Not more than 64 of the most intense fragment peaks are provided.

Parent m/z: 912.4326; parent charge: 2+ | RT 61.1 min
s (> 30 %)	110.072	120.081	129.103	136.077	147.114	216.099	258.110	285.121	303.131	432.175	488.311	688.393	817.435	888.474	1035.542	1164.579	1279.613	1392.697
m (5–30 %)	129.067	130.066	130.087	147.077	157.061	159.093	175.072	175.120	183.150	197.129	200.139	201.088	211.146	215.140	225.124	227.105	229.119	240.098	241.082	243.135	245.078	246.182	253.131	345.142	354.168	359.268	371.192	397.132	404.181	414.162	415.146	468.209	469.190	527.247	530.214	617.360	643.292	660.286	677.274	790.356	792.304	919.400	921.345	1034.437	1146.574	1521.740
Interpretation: SSQELDEFAEAEELVK
Match probability: 0.99
Close rivals: none found
Mods: none
Calculated mass: 1822.8473 Da
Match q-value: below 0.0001
Fragment ions: imm. F 120.08 | y1-H2O 129.10 | y1-NH3 130.09 | a2 147.08 | y1 147.11 | b2-H2O 157.06 | b2 175.07 | int. AE 201.09 | int. EL-CO 215.14 | int. SQ 216.10 | int. EL-H2O 225.12 | int. LD 229.12 | int. QE-H2O 240.10 | int. EL 243.14 | int. DE 245.08 | y2 246.18 | int. QE 258.11 | b3-H2O 285.12 | b3 303.13 | int. SQE 345.14 | y3 359.27 | int. QEL 371.19 | a4 404.18 | b4-H2O 414.16 | b4-NH3 415.15 | b4 432.18 | y4 488.31 | b5-H2O 527.25 | b6 660.29 | y6 688.39 | y7 817.44 | y8 888.47 | y9 1035.54 | y10-H2O 1146.57 | y10 1164.58 | y11 1279.61 | y12 1392.70 | y13 1521.74

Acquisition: Proteolysis: trypsin. Spectra were acquired by HCD fragmentation.